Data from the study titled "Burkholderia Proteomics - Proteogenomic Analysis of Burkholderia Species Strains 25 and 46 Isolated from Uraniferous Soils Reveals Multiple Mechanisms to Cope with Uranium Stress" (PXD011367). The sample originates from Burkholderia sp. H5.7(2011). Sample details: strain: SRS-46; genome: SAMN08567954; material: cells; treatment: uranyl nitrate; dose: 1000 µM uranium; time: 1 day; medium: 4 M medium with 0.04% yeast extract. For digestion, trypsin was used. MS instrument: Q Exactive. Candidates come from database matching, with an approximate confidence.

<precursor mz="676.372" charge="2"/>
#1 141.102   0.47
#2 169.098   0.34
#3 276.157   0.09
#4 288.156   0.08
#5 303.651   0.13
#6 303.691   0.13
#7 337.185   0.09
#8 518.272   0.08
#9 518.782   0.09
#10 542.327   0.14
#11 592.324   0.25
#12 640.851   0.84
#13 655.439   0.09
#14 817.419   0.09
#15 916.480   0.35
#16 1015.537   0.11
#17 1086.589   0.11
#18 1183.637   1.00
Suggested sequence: APPAVVEQEQKR
Confidence: confident
Theoretical neutral mass: 1350.7256 Da
Share of listed intensity explained: 81%
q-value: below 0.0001
Order not fixed by the main ion series: E7-R12
Identified fragments:
817.419	y6
916.480	y7
1015.537	y8
1086.589	y9
1183.637	y10
592.324	y10++
640.851	y11++
169.098	b2
337.185	b4
141.102	a2